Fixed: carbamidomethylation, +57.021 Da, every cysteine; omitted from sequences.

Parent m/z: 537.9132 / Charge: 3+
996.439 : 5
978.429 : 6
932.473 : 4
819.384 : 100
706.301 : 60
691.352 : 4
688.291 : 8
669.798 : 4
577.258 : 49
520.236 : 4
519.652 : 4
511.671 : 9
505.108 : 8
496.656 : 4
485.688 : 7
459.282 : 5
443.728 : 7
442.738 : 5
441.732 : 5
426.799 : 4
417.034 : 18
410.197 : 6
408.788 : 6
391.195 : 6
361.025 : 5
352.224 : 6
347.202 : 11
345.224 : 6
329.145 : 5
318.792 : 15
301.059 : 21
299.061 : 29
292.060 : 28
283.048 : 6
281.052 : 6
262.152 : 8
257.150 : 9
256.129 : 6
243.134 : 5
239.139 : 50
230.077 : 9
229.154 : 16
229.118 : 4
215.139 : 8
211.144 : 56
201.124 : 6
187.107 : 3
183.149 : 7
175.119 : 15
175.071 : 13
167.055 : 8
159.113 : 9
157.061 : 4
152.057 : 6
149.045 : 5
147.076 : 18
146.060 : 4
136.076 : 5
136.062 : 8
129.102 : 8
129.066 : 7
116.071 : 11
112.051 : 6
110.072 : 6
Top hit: no peptide assigned

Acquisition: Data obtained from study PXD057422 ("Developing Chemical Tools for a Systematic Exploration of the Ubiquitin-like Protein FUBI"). Organism of origin: Homo sapiens. Recorded for this sample: strain: HEK293T; material: cell lysate pulldown; extract: neutravidin affinity pulldown. The protease used was trypsin. The experiment used Orbitrap Exploris 480 as its mass spectrometer. Charge deconvolution was applied to those fragments whose charge was readable.